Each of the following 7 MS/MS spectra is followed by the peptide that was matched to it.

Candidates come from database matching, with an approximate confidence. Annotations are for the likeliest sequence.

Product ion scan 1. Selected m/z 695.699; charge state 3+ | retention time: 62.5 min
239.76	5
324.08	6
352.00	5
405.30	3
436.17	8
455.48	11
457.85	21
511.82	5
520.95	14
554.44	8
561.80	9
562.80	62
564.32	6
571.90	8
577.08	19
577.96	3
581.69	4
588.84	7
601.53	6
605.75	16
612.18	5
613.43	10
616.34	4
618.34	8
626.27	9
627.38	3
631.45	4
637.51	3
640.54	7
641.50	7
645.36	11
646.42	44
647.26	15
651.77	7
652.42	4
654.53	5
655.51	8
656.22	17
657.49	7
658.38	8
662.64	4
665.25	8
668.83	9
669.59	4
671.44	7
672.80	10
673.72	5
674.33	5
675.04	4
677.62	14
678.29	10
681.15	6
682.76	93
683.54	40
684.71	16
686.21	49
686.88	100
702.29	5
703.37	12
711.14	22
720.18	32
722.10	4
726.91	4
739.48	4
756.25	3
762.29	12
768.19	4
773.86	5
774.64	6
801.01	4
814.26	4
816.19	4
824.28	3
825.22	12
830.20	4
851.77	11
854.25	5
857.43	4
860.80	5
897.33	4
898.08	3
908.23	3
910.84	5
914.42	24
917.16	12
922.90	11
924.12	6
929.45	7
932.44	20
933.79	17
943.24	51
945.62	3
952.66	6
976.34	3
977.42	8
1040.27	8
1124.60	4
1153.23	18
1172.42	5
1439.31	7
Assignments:
436.17  y4
457.85  y10-H2O^2+
520.95  b9^2+
562.80  y12-H2O^2+
571.90  y12^2+
577.08  b10^2+
605.75  b11^2+
646.42  y6
647.26  y6 isotope
656.22  b12^2+
682.76  b13-H2O^2+
703.37  y7
711.14  b14-H2O^2+
720.18  b14^2+
814.26  b7
851.77  b17-H2O^2+
857.43  y9-H2O
860.80  b17^2+
914.42  y10-H2O
917.16  b18^2+
932.44  y10
943.24  b8
977.42  y19-H2O^2+
1040.27  b9
1124.60  y12-H2O
Best match: ISMSHEEEPLGTAGPLALAR(+6) (almost certain, 99%)
Monoisotopic mass: 2084.0668 Da; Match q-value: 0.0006

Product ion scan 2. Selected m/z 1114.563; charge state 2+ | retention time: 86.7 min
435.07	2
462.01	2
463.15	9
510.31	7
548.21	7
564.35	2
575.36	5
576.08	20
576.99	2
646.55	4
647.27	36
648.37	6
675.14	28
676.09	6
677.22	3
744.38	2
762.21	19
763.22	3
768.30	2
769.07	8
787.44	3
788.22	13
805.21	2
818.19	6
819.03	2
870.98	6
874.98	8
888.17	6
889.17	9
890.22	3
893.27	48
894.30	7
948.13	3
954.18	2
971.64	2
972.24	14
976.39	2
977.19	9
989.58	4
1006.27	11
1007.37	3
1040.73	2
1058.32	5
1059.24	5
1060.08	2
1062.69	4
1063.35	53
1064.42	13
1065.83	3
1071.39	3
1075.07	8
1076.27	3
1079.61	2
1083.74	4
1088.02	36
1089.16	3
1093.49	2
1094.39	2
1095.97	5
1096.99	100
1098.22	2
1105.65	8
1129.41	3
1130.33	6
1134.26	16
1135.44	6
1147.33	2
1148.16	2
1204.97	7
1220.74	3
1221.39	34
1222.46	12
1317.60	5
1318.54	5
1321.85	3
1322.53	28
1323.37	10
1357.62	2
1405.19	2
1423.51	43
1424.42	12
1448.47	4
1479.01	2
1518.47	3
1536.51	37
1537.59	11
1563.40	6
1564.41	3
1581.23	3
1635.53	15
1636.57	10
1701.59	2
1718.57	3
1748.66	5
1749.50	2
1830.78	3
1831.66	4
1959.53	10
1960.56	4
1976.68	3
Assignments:
462.01  b4-H2O
463.15  b4-NH3
510.31  y4
576.08  b5-NH3
576.99  b5-NH3 isotope
647.27  y5
648.37  y5 isotope
675.14  b6-NH3
676.09  b6-NH3 isotope
762.21  y6
763.22  y6 isotope
787.44  b7-H2O
788.22  b7-NH3
805.21  b7
889.17  b8-NH3
890.22  b8-NH3 isotope
893.27  y7
894.30  y7 isotope
977.19  y18^2+
1006.27  y8
1063.35  y9
1064.42  y9 isotope
1094.39  b10
1105.65  p-H2O^2+
1134.26  y10
1135.44  y10 isotope
1147.33  b11-H2O
1221.39  y11
1317.60  b13-H2O
1318.54  b13-NH3
1322.53  y12
1323.37  y12 isotope
1423.51  y13
1424.42  y13 isotope
1448.47  b14-H2O
1536.51  y14
1537.59  y14 isotope
1635.53  y15
1636.57  y15 isotope
1701.59  b16-NH3
1718.57  b16
1748.66  y16
1749.50  y16 isotope
1830.78  b17-NH3
1831.66  b17-NH3 isotope
1976.68  b18
Best match: QFGFIVLTTSAGIMDHEEAR(+6) (almost certain, 99%)
Monoisotopic mass: 2227.1039 Da; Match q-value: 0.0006

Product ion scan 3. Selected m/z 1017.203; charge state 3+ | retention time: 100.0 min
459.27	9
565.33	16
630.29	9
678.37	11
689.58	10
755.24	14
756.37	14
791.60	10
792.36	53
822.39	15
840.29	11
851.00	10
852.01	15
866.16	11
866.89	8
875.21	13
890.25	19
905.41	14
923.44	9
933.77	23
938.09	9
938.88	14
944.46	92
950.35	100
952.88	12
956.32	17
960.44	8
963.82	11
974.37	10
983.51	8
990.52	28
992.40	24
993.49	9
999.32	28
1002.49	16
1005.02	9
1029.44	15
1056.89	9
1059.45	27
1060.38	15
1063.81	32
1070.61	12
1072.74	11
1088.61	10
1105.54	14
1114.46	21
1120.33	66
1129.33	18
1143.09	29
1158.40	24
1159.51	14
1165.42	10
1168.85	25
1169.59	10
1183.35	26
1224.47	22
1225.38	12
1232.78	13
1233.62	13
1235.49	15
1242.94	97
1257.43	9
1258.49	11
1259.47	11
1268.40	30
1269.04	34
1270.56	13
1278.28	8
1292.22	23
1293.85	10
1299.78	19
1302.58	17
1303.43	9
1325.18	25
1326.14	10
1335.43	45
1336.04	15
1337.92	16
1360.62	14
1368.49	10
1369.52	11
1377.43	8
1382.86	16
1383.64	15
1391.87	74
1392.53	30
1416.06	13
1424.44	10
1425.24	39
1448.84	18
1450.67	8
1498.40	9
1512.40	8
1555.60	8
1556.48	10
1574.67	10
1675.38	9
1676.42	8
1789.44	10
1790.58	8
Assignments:
565.33  y5 or b6
678.37  y6
792.36  y7
822.39  b9
890.25  y17^2+
905.41  y8
923.44  b10
933.77  y18^2+
990.52  y19^2+
992.40  y9
993.49  y9 isotope
1029.44  b21^2+
1063.81  y20^2+ or b22-H2O^2+
1070.61  b11
1114.46  y21^2+
1120.33  b23-H2O^2+
1242.94  y24^2+ or b25^2+
1270.56  b13
1335.43  b27^2+
1391.87  b28^2+
1425.24  y28^2+
1450.67  y13
Best match: TVPPAVTGVTFLSGGQSEEEASINLNAINK(+6) (almost certain, 99%)
Monoisotopic mass: 3048.5711 Da; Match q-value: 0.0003

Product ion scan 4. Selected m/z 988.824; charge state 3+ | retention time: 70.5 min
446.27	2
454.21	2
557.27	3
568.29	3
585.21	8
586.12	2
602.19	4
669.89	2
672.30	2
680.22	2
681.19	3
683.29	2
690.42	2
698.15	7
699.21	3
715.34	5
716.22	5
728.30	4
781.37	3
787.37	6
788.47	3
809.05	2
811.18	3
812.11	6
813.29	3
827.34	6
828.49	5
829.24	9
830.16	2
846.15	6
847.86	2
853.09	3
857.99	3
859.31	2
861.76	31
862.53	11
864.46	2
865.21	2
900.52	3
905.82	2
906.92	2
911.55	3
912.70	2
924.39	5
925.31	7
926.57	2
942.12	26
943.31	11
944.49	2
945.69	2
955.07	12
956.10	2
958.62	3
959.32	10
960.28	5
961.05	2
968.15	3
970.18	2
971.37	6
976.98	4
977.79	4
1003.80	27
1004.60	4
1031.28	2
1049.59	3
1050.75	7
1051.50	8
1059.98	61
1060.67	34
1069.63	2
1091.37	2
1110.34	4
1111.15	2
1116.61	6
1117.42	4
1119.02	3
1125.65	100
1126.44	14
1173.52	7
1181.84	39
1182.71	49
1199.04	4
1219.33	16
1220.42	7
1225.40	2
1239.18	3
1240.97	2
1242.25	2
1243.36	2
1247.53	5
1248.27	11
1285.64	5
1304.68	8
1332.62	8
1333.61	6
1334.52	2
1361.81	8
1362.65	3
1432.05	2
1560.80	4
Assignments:
454.21  b4-NH3
568.29  y5
585.21  b5-NH3
586.12  b5-NH3 isotope
602.19  b5
715.34  b6
728.30  y6
827.34  y7
829.24  b7-NH3
830.16  b7-NH3 isotope
861.76  y15^2+
911.55  y16^2+
955.07  y17^2+
959.32  b8
960.28  b8 isotope
1003.80  y18^2+
1051.50  y19-NH3^2+ or y19-H2O^2+
1059.98  y19^2+
1069.63  b19^2+
1119.02  b20^2+
1125.65  y20^2+
1181.84  y21^2+
1199.04  b21^2+
1219.33  y11
1220.42  y11 isotope
1304.68  y23^2+
1361.81  y24^2+
1560.80  y14
Best match: LENNMLMLPSVR(+6)PEDAGTYVC(cam)TATNR(+6) (almost certain, 99%)
Monoisotopic mass: 2963.4342 Da; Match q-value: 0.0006

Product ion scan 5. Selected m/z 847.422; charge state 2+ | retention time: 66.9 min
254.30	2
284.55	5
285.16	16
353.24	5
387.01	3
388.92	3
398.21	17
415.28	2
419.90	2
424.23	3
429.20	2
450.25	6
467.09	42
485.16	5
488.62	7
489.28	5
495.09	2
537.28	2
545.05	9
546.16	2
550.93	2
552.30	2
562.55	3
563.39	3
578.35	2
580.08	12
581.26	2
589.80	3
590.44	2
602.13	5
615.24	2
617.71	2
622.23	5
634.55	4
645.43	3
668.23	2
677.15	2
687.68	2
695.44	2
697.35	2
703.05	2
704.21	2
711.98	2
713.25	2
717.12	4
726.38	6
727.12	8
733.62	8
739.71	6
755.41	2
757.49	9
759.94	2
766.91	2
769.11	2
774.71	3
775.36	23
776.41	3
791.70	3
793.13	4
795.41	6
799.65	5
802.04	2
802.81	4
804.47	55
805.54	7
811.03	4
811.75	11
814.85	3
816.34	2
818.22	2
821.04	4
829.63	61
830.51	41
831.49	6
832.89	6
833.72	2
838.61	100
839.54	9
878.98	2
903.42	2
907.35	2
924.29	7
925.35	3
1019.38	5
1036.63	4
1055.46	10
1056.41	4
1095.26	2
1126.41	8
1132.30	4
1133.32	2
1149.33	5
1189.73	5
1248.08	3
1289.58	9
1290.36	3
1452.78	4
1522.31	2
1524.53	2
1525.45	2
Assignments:
398.21  y7^2+
545.05  y5
546.16  y5 isotope
622.23  b5-NH3
795.41  y7
838.61  p-H2O^2+
907.35  y8-NH3
924.29  y8
925.35  y8 isotope
1019.38  b8-NH3
1055.46  y9
1056.41  y9 isotope
1126.41  y10
1149.33  b9
1289.58  y11
1452.78  y12
Best match: QLYYAMEHLGTSFK(+6) (almost certain, 99%)
Monoisotopic mass: 1692.8277 Da; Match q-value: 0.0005

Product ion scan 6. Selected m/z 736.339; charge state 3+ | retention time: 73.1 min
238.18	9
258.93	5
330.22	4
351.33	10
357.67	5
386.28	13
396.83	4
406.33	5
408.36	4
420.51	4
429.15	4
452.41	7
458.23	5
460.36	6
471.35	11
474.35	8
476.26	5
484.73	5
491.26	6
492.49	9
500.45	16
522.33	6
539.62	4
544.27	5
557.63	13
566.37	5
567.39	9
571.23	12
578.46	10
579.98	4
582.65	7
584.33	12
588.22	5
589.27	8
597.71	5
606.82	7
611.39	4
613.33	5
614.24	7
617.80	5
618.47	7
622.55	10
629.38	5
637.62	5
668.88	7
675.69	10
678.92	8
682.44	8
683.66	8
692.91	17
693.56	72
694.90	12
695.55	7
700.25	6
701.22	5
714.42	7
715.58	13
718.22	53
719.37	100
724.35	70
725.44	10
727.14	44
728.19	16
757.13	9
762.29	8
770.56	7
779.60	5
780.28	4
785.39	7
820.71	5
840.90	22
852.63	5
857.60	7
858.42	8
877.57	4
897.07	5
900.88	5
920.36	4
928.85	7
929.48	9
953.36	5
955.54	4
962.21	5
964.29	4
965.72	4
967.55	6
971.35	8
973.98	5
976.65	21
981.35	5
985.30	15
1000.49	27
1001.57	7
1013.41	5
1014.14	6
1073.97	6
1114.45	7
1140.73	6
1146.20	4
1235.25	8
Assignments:
238.18  y2
351.33  y3
452.41  y4
522.33  y9^2+
557.63  y10^2+
567.39  y5
622.55  y11^2+
675.69  b12^2+
678.92  y12^2+
714.42  y13^2+
757.13  b13^2+
762.29  b6-H2O
780.28  b6
858.42  y7
964.29  b8
973.98  y17^2+
976.65  b17-H2O^2+
985.30  b17^2+
1114.45  y10
Best match: EMEENFALEAANYQDTIGR(+6) (highly likely, 90%)
Monoisotopic mass: 2205.9944 Da; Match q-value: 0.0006

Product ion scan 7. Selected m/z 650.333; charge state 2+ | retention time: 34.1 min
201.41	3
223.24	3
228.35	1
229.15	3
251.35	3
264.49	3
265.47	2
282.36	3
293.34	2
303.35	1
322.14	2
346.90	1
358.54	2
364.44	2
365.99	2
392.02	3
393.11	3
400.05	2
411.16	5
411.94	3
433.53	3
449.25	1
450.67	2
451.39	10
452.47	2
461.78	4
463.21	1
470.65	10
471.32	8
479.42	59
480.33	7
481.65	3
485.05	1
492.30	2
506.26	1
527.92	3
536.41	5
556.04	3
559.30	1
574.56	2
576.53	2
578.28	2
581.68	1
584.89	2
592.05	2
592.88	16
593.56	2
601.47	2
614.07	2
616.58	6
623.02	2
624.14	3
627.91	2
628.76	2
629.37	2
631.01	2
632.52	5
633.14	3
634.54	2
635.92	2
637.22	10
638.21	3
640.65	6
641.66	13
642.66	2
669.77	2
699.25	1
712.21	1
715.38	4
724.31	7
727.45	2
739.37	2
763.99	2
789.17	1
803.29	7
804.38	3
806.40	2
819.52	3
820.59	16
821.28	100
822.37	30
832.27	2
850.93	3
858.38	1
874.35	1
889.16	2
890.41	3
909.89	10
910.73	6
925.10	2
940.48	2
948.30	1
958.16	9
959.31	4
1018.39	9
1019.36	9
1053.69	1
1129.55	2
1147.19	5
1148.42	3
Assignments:
229.15  b2
411.16  y3
470.65  y8-H2O^2+
479.42  y8^2+ or b4
592.88  y10^2+
637.22  y5
638.21  y5 isotope
724.31  y6
803.29  y7-H2O
821.28  y7
822.37  y7 isotope
1018.39  b9
Best match: DLLHPSPEEEK(+6) (almost certain, 99%)
Monoisotopic mass: 1298.6450 Da; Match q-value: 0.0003

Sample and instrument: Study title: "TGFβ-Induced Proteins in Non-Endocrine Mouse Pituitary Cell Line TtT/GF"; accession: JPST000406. The origin of the sample is Mus musculus. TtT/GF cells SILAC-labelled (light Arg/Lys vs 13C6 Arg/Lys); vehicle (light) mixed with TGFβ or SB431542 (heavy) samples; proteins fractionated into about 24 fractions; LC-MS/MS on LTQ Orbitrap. Digestion: trypsin. The experiment used LTQ Orbitrap as its mass spectrometer. Fragment m/z values are accurate only to about 0.5.